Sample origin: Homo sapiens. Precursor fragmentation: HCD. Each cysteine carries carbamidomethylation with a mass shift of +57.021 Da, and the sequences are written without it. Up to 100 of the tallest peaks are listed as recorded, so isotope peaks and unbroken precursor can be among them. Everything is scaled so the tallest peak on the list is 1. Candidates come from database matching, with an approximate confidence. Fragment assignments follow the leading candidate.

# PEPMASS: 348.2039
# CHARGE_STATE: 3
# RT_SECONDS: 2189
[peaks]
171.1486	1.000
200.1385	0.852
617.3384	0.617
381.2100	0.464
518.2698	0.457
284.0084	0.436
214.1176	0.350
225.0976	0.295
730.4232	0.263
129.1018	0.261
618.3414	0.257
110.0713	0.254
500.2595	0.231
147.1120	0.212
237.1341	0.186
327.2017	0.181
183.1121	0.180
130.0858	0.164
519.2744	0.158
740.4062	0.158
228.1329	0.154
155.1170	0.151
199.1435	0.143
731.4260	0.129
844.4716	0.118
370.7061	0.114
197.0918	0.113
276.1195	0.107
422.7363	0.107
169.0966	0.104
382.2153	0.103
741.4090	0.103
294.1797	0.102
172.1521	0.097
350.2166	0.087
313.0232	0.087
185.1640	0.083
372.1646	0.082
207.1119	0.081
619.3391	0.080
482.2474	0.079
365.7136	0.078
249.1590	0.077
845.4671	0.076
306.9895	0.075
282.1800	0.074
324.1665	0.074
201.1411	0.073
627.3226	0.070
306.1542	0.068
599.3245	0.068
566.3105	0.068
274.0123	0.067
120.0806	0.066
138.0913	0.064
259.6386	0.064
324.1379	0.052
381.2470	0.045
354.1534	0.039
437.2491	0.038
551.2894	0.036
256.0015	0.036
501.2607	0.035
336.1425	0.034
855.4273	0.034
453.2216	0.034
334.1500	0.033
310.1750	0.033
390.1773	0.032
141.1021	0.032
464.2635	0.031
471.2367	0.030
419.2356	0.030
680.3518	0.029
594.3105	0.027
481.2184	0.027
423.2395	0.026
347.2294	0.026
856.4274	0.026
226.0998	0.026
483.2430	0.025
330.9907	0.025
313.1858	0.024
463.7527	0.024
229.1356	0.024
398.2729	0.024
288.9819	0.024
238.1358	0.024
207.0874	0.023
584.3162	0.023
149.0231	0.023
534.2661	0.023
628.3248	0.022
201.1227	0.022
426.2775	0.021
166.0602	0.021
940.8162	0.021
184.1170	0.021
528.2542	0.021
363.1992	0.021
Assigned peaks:
mz,ion
171.1486,a2
200.1385,internal NL-28
617.3384,y5
381.2100,y3
518.2698,y4
214.1176,internal VN
225.0976,internal HS
730.4232,y6
129.1018,y1-18
618.3414,y5 M+1
110.0713,immonium H
500.2595,y4-18
147.1120,y1
237.1341,internal VH
327.2017,internal VNL
130.0858,y1-17
519.2744,y4 M+1
228.1329,internal NL
199.1435,b2
731.4260,y6 M+1
844.4716,y7
422.7363,y7^2
382.2153,y3 M+1
294.1797,y2
172.1521,a2 M+1
350.2166,internal LVH
372.1646,internal HSF
619.3391,y5 M+2
365.7136,y6^2
324.1665,internal VHS
201.1411,internal NL-28 M+1
306.1542,internal VHS-18
599.3245,y5-18
120.0806,immonium F
259.6386,y4^2
354.1534,internal HSF-18
437.2491,internal LVHS
501.2607,y4-18 M+1
464.2635,internal NLVH
471.2367,internal VHSF
423.2395,y7^2 M+1
226.0998,internal HS M+1
313.1858,b3
463.7527,y8-17^2
229.1356,internal NL M+1
238.1358,internal VH M+1
207.0874,internal HS-18
363.1992,y3-18
Top hit: VVNLVHSFK (99%)
Calculated mass: 1041.5971 Da | Source protein: Ubiquitin carboxyl-terminal hydrolase 38 (USP38, Q8NB14) | Order taken from the database: none